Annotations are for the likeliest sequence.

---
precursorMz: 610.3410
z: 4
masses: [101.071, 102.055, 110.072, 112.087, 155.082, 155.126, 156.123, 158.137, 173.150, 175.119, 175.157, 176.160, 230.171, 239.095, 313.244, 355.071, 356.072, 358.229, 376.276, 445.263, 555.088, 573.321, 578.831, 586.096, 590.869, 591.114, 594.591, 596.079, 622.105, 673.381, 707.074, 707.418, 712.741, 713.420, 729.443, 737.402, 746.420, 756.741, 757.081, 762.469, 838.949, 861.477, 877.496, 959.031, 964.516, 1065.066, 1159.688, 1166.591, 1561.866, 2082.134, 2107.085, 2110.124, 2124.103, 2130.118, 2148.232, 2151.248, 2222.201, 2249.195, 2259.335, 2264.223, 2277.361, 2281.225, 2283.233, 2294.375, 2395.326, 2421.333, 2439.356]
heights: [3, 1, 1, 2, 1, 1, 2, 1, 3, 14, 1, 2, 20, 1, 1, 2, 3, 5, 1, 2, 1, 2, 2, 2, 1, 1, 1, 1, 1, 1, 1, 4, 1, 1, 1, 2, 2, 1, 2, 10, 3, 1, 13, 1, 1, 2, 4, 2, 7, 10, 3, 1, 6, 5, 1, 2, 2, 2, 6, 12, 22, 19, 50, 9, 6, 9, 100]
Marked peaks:
175.119,y1 +R
762.469,y4 +K[TMT6plex]TE
877.496,y5 +D
1166.591,y8 +SSD
358.229,b1 +[TMT6plex]-Q
445.263,b2 +S
573.321,b3 +Q
1159.688,b6 +QTK[TMT6plex]
1561.866,b10
838.949,b11(2+) +D
2264.223,b14 +K[TMT6plex]TE
101.071,imm(Q)
102.055,imm(E)
112.087,imm(R-NH3)
230.171,tag ion
Call: [TMT6plex]-QSQQTK[TMT6plex]LSSDDK[TMT6plex]TER
Match probability: 0.99
Modified residues: a TMT 6/10/11-plex tag on the N-terminus, a TMT 6/10/11-plex tag on K6 and a TMT 6/10/11-plex tag on K12; Chemical formula: C93[13C]12H179N26[15N]3O36; Monoisotopic mass: 2437.3381 Da; Precursor mass error: -1.3 ppm; Intensity explained: 24%; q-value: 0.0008; Source protein: Biorientation of chromosomes in cell division protein 1-like 1 (BOD1L1, Q8NFC6); Residues: 775-789; Organism: Homo sapiens; Precursor neutral mass: 2437.335 Da

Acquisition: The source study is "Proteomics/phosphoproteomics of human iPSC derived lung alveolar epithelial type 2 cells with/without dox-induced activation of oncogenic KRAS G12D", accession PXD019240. Biological source: Homo sapiens. Enzyme: trypsin. The peptides were measured on Q Exactive HF-X. These are deconvoluted peaks, so an ion of higher charge, the precursor included, can appear at its 1+ m/z.